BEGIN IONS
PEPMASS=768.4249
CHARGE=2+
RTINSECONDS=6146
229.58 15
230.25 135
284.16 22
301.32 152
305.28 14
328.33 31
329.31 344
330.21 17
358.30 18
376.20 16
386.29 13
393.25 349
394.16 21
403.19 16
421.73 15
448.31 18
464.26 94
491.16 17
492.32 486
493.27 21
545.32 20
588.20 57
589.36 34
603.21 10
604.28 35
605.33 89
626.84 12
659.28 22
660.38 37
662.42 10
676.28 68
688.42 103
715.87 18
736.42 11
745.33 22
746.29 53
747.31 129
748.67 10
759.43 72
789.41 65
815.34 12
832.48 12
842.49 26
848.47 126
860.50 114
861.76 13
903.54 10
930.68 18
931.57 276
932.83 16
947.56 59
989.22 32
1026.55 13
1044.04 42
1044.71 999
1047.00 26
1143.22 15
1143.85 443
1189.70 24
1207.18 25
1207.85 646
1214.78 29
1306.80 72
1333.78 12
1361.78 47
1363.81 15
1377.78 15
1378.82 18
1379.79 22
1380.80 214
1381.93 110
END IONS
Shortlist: {"[TMT6plex]-VYPVTAAPDAFR": 0.99}
PTMs: a TMT 6/10/11-plex tag on the N-terminus | Chemical formula: C69[13C]4H111N16[15N]O19 | Monoisotopic mass: 1534.8347 Da | Mass error: +0.4 ppm | Backbone bonds with an ion: 10 of 11 | Protein: Highly reducing polyketide synthase sdnO (PAPYR_8743, A0ABQ8UFG9) | Observed mass: 1534.835 Da
Fragment ions:
301.32 a1
329.31 b1
393.25 y3
394.16 y3 M+1
464.26 a2
492.32 b2
493.27 b2 M+1
589.36 b3
604.28 y11^2+
605.33 y5
659.28 y6-NH3
660.38 a4
676.28 y6
688.42 b4
747.31 y7
759.43 prec-H2O^2+
789.41 b5
842.49 b6-H2O
848.47 y8
860.50 b6
931.57 b7
947.56 y9
1044.71 y10
1189.70 y11-H2O
1207.85 y11
1214.78 b10
1361.78 b11

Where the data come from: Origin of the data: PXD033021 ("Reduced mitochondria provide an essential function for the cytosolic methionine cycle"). Organism: Paratrimastix pyriformis. Sample conditions: material: cells; tmt channels: differential centrifugation subcellular fractions (LOPIT). Enzyme used for proteolysis: trypsin. Which instrument and fragmentation? Orbitrap Fusion and CID. Fragment m/z values are accurate only to about 0.5.